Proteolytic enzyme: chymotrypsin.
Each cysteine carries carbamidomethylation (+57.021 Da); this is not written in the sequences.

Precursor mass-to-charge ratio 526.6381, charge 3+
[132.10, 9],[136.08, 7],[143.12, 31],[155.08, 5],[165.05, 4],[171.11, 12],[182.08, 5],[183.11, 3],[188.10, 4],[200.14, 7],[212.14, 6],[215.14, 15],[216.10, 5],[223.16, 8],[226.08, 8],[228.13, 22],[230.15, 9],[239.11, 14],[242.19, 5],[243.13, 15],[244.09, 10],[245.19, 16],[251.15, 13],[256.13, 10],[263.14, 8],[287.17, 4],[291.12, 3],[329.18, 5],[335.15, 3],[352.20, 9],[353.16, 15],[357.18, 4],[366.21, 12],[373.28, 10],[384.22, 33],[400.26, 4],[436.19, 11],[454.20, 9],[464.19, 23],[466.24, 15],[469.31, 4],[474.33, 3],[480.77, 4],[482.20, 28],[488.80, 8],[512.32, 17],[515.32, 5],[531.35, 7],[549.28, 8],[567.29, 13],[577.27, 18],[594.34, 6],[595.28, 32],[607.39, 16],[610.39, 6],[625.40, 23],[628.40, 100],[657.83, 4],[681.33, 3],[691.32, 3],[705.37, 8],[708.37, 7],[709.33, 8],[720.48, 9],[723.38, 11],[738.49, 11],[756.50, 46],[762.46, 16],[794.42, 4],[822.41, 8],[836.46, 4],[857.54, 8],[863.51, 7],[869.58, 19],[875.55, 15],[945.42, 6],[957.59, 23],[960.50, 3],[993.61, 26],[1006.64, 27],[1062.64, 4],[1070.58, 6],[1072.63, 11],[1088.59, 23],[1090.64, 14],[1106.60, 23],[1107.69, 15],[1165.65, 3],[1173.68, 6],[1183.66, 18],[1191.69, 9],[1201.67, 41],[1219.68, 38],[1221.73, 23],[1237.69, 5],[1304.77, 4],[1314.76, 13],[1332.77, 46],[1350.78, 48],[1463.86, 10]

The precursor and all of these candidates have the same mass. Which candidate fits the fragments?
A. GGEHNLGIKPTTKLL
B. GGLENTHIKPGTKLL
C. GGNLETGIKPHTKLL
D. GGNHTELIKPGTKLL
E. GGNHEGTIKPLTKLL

Answer: B (GGLENTHIKPGTKLL).

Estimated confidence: very strong
Peak assignments: 132.10 y1, 200.14 a3, 228.13 b3, 245.19 y2, 256.13 internal PGT, 287.17 internal GTK, 329.18 a4, 335.15 internal NTH-H2O, 352.20 internal THI, 353.16 internal NTH, 357.18 b4, 373.28 y3, 384.22 internal KPGT, 400.26 internal GTKL, 466.24 internal NTHI, 474.33 y4, 482.20 internal ENTH, 531.35 y5, 610.39 y6-H2O, 628.40 y6, 681.33 a7, 691.32 b7-H2O, 709.33 b7, 738.49 y7-H2O, 756.50 y7, 794.42 a8, 822.41 b8, 869.58 y8, 1006.64 y9, 1107.69 y10, 1221.73 y11, 1332.77 y12-H2O, 1350.78 y12, 1463.86 y13